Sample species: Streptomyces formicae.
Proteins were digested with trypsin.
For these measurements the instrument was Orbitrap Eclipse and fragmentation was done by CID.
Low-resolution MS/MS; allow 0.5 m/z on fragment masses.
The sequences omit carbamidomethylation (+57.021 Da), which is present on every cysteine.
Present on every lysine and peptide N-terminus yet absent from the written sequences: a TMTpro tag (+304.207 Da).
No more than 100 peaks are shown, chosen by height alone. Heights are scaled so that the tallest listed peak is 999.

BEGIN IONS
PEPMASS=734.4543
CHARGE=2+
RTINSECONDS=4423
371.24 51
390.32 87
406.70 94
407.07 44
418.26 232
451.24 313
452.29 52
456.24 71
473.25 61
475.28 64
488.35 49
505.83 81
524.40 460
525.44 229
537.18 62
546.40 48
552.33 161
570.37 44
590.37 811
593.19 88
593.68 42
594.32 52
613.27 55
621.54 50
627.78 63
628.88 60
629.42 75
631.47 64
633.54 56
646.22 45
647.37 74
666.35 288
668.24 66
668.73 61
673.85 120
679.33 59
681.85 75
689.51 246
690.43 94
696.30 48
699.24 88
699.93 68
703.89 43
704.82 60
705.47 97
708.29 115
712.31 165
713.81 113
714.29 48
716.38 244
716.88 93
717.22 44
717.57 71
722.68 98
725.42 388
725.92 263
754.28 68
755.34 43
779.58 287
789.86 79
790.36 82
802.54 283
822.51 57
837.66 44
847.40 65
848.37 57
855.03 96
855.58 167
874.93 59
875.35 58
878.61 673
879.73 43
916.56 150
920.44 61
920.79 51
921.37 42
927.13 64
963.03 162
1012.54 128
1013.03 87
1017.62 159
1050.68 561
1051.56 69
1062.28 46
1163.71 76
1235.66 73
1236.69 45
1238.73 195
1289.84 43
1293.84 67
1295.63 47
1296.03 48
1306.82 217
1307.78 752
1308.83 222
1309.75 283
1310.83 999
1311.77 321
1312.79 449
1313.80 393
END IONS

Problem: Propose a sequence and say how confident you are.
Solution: LGDVLNTK
Probability correct: 99%

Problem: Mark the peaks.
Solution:
451.24,y1+
552.33,y2+
666.35,y3+
779.58,y4+
878.61,y5+
1050.68,y7+
418.26,b1+
475.28,b2+
590.37,b3+
689.51,b4+
802.54,b5+
916.56,b6+
1017.62,b7+
390.32,a1+ or y4++
725.42,precursor-H2O++
452.29,y1+ M+1
690.43,b4+ M+1
879.73,y5+ M+1
1051.56,y7+ M+1

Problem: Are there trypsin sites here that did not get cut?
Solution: It has none.

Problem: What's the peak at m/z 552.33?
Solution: The signal at m/z 552.33 corresponds to y2+, namely the last 2 residues (TK), charge 1+.